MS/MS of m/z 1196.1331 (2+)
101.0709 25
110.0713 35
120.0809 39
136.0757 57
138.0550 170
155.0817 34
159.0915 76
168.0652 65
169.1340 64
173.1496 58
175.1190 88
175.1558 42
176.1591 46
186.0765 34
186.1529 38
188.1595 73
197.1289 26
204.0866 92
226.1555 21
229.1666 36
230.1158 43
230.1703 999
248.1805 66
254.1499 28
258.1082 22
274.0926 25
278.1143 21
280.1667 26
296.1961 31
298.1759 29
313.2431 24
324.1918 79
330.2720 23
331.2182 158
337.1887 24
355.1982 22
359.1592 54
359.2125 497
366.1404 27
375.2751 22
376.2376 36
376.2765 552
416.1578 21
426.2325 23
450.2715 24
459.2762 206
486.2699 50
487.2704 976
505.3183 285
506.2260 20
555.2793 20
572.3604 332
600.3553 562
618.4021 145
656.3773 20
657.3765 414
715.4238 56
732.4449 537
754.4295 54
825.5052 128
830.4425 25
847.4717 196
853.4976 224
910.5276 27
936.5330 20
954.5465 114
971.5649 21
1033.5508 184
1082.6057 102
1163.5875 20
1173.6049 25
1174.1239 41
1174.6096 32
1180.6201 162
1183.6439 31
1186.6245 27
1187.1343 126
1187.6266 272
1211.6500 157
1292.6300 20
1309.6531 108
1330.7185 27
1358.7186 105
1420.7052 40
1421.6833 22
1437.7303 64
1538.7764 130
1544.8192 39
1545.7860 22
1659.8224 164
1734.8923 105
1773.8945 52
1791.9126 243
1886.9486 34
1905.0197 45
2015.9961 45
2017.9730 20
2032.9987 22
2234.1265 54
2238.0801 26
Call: (tmt)-EQIGPVTQEFWDNLEK(tmt)
ID confidence: 95%
Mods: a TMT 6/10/11-plex tag on the N-terminus and a TMT 6/10/11-plex tag on K16
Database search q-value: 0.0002
Neutral mass: 2390.252 Da
Order not fixed by the main ion series: none
Peak annotations: 101.07: imm Q; 120.08: imm F; 155.08: int GP; 159.09: imm W; 169.13: int PV-CO; 197.13: int PV; 230.12: int TQ; 230.17: whole tag; 254.15: int GPV; 258.11: int QE; 280.17: int PVT-H2O; 298.18: int PVT; 331.22: a1; 355.20: int GPVT; 359.16: int TQE; 359.21: b1; 376.28: y1; 416.16: int WDN; 426.23: int PVTQ; 459.28: a2; 487.27: b2; 505.32: y2; 506.23: int TQEF; 555.28: int PVTQE; 572.36: a3; 600.36: b3; 618.40: y3; 657.38: b4; 715.42: y4-NH3; 732.44: y4; 754.43: b5; 825.51: a6; 830.44: y5-NH3; 847.47: y5; 853.50: b6; 936.53: b7-H2O; 954.55: b7; 1033.55: y6; 1082.61: b8; 1163.59: y7-NH3; 1180.62: y7; 1187.13: parent-H2O++; 1187.63: parent-NH3++; 1211.65: b9; 1292.63: y8-NH3; 1309.65: y8; 1330.72: a10; 1358.72: b10; 1420.71: y9-NH3; 1437.73: y9; 1538.78: y10; 1659.82: b12; 1734.89: y12; 1791.91: y13; 1886.95: b14; 2016.00: b15

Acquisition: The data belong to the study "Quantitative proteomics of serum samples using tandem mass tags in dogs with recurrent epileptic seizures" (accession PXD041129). Biological source: Canis lupus. Serum proteins reduced, alkylated, acetone precipitated, trypsin digested, TMT six-plex labeled, combined with internal standard pool; nanoLC C18 120 min gradient, Q Exactive Plus DDA Top8. Digestion: trypsin.